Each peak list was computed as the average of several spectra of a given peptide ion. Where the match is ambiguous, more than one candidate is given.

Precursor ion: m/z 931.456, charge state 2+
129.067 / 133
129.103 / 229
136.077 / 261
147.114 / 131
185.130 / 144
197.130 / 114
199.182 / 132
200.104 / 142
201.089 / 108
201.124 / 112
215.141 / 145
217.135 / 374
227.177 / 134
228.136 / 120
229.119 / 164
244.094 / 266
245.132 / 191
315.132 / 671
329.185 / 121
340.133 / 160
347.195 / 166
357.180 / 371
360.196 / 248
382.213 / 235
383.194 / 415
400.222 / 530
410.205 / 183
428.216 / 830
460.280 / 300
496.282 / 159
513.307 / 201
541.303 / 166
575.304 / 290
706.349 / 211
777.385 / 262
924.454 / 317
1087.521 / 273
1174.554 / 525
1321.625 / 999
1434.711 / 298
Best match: AGADLIFSYFAMDLAEK
Assignment confidence: high
Chemical formula: C86H128N18O26S
Explained intensity: 80%
Order taken from the database: A1-G2, A15-E16
Peaks accounted for: b(2) at 129.067, y(1)-H2O at 129.103, Y immonium at 136.077, y(1) at 147.114, internal LA at 185.130, internal LI-CO at 199.182, b(3) at 200.104, internal AE at 201.089, internal DL-CO at 201.124, internal LI at 227.177, internal DL at 229.119, internal GAD at 244.094, b(4) at 315.132, y(3)-H2O at 329.185, y(3) at 347.195, internal GADL at 357.180, a(5) at 400.222, b(5)-H2O at 410.205, b(5) at 428.216, y(4) at 460.280, a(6) at 513.307, b(6) at 541.303, y(5) at 575.304, y(6) at 706.349, y(7) at 777.385, y(8) at 924.454, y(9) at 1087.521, y(10) at 1174.554, y(11) at 1321.625, y(12) at 1434.711

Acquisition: The analysed material came from Escherichia coli. Peptides were fragmented with HCD.